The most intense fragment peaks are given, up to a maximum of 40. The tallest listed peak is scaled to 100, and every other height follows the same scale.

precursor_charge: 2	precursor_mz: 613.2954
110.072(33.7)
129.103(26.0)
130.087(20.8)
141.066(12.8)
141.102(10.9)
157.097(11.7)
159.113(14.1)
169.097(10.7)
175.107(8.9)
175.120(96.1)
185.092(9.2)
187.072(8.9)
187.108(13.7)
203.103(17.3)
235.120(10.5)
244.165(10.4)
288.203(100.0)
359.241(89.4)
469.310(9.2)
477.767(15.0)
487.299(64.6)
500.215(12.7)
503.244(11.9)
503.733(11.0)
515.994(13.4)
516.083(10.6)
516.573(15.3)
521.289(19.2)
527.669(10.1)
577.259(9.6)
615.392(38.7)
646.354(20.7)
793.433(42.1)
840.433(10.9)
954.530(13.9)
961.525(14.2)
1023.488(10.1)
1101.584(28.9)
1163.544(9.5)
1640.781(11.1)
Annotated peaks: 175.120 = y1; 288.203 = y2; 359.241 = y3; 487.299 = y4; 615.392 = y5; 1023.488 = y9; 203.103 = b2; 503.244 = y9-18(2+); 503.733 = y9-17(2+); 185.092 = b2-18; 175.107 = a2; 187.072 = int. GE
Rank 1: TTGEAC[Trioxidation]KQALR, 85%
Molecular formula: C47H84N16O20S
Monoisotopic mass: 1224.5769 Da
Precursor error: -0.5 ppm
Matched intensity: 51%
Source protein: Kinesin-like protein (Tb10.61.1750, Q388B7)
Protein positions: 135-145
Taxon: Trypanosoma brucei

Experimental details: The biological source of the sample is Trypanosoma brucei. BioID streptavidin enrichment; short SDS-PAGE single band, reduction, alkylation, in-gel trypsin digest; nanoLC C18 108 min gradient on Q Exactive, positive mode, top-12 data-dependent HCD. Sample conditions: material: cells; time: bloodstream form. Cleavage enzyme: trypsin. For these measurements the instrument was Q Exactive. Note that fragments of known charge are reported as if singly charged.